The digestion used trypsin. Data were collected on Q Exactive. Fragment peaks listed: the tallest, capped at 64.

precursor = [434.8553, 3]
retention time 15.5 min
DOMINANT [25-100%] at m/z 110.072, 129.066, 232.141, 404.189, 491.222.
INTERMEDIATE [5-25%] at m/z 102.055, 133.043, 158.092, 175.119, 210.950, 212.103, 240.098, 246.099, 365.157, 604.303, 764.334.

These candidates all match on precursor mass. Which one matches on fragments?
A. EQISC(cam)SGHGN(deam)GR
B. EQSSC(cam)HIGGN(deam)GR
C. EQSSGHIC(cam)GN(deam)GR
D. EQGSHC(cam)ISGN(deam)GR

Answer: D (EQGSHC(cam)ISGN(deam)GR). Match counts for b and y ions: 3 for A, 3 for B, 3 for C and 6 for D.

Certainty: 99%
Annotated peaks: 102.055 [a1] | 110.072 [Imm-H] | 133.043 [Imm-C(cam)] | 158.092 [y1-NH3] | 175.119 [y1] | 232.141 [y2] | 240.098 [b2-H2O] | 404.189 [y4] | 491.222 [y5] | 604.303 [y6] | 764.334 [y7]